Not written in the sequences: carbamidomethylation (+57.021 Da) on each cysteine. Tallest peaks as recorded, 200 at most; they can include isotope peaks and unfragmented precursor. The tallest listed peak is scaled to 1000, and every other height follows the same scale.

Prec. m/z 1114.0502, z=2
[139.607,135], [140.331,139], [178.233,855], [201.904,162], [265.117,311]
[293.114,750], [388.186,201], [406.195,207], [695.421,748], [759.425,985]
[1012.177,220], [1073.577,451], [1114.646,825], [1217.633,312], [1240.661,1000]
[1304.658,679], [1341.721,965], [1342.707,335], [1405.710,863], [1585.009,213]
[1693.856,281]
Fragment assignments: 265.117 (a2), 293.114 (b2), 388.186 (b3-H2O), 406.195 (b3), 695.421 (y6-CH4SO), 759.425 (y6), 1073.577 (y10), 1217.633 (y12), 1240.661 (y13-CH4SO), 1304.658 (y13), 1341.721 (y14-CH4SO), 1405.710 (y14)
Plausible peptides:
1) EYLESSLTSGSGSGLPLM(+15.99)VQR: high
Mods: oxidation on M18
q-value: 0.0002
Neutral mass: 2226.086 Da
Order not shown by the fragments: E1-Y2, E4-L7, G10-S11, G12-L15, P16-R21

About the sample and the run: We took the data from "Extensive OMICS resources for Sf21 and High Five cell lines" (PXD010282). Organisms in this study: Spodoptera frugiperda and Trichoplusia ni. Experimental condition: strain: High Five; material: cells; extract: tryptic peptides, high pH reversed-phase prefractionated; method: MaxQuant Andromeda peak list, HCD FTMS. Digest: trypsin. Note that fragments of known charge are reported as if singly charged.